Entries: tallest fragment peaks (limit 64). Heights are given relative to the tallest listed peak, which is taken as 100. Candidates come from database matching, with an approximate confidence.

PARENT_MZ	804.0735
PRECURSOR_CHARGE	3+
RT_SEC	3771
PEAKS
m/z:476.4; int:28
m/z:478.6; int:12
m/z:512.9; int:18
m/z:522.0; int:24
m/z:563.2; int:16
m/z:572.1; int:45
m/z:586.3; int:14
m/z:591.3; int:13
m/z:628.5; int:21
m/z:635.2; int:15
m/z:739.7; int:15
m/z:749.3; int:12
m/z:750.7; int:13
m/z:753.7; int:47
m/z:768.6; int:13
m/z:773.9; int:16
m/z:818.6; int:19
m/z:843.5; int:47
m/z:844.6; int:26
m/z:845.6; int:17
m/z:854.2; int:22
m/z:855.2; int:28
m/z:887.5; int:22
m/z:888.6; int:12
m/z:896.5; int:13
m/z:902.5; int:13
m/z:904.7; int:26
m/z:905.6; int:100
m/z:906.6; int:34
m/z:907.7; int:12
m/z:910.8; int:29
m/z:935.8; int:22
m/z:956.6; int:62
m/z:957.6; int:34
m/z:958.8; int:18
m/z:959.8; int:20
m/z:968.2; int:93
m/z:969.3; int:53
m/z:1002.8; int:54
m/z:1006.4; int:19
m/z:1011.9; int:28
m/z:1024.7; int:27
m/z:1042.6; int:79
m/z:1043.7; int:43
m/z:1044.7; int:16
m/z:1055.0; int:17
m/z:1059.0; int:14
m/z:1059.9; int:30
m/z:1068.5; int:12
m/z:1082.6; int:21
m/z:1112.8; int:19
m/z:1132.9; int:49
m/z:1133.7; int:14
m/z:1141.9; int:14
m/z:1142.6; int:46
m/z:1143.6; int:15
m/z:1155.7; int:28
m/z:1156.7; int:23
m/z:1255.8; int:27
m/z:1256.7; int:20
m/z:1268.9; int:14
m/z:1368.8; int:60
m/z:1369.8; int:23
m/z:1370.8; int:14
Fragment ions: {"y4": 476.4, "y5 +D": 591.3, "y7 +NI": 818.6, "y8 +S": 905.6, "y9 +H": 1042.6, "y9^2+": 522.0, "y10 +L": 1155.7, "y11 +L": 1268.9, "y11^2+": 635.2, "y17^2+": 1006.4, "b7": 843.5, "b8 +L": 956.6, "b9 +W": 1142.6, "b9^2+": 572.1, "b10 +L": 1255.8, "b10^2+": 628.5, "b11 +L": 1368.8, "b12^2+ +H": 753.7, "b14^2+ +SN": 854.2, "b15^2+ +I": 910.8, "b16^2+ +D": 968.2, "b17^2+ +S": 1011.9, "b19^2+ +IE": 1132.9, "b17-H2O^2+": 1002.8, "b7 13C": 844.6, "y8 13C": 906.6, "b8 13C": 957.6, "y9 13C": 1043.7, "b9 13C": 1143.6, "y10 13C": 1156.7, "b10 13C": 1256.7, "b11 13C": 1369.8}
Putative peptide: RQDNAEELWLLHSNIDSIEK - secure, 99%
Calculated monoisotopic mass: 2409.1925 Da
Mass error: +2.6 ppm
Share of listed intensity explained: 67%
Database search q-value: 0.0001
Observed mass: 2409.199 Da

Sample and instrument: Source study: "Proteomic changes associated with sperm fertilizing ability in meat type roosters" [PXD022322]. The sample analysed here came from Gallus gallus. Conditions of this sample: material: spermatozoa. The protein sample was treated with trypsin for digestion. Instrument: LTQ Orbitrap Velos. Expect fragment mass errors of up to 0.5 m/z.